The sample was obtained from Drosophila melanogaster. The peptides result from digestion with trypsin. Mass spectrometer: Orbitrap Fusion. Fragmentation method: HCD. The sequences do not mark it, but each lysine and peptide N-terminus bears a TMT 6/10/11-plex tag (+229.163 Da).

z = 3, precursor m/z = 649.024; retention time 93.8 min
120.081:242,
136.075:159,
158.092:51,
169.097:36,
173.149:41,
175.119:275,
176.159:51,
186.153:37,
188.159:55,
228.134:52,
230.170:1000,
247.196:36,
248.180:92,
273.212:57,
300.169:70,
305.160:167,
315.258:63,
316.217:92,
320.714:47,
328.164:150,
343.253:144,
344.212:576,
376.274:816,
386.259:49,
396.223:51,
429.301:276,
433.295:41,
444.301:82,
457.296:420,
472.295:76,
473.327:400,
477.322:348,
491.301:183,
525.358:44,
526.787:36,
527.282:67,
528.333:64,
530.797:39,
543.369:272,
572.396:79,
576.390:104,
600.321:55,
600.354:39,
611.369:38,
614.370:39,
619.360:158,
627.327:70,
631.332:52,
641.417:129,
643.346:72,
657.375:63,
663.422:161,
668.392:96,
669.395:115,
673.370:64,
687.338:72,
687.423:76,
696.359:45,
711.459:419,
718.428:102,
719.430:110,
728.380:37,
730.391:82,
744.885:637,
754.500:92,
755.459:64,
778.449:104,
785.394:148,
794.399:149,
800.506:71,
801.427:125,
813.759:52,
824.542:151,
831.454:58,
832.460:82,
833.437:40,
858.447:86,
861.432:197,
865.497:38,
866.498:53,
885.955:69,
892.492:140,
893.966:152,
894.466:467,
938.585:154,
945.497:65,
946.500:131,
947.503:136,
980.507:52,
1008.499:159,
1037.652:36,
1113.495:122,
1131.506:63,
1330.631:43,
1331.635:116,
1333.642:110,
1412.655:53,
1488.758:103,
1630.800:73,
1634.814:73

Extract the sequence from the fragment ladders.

The precursor ion (m/z 649.024, charge 3+) has a neutral mass of 1944.050 Da.

Here is the y series, read from the C-terminus and starting from water plus a proton (19.018):
y1 376.274: +357.256 = K(+229.16)
y2 473.327: +97.053 = P
y3 572.396: +99.069 = V
y4 687.423: +115.027 = D
y5 800.506: +113.083 = L/I
The gap from the last y ion to the whole peptide (MH+) is 1144.55, which corresponds to a stretch that the mass alone does not identify

Starting from a proton (1.007), the b series reads from the N-terminus:
b1 343.253: +342.246 = L/I with the terminal +229.16
b2 444.301: +101.048 = T
b4 673.370: +229.069 = a gap (could be D + N, in either order)
b5 730.391: +57.021 = G
b6 861.432: +131.041 = M
b7 1008.499: +147.067 = F

b 1008.499 plus y 800.506 differs from the neutral mass plus two protons by 137.06 = H

These singly charged ions give only part of the sequence: LT<gap 229.069>GMFHLDVPK. Read L as L or I.

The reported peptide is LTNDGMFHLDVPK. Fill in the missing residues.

229.069 Da is ND, whose residues add up to 229.070.
Calculated mass 1944.054 Da; observed 1944.050 Da.

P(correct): 0.99
Explained peaks: {"Imm-F": 120.081, "intact tag": 230.170, "a1": 315.258, "b1": 343.253, "y4++": 344.212, "y1": 376.274, "b2": 444.301, "y2": 473.327, "y3": 572.396, "parent-NH3+++": 643.346, "b4": 673.370, "b10++": 687.338, "y4": 687.423, "b5": 730.391, "b12++": 785.394, "y5": 800.506, "a6": 833.437, "b6": 861.432, "a7": 980.507, "b7": 1008.499}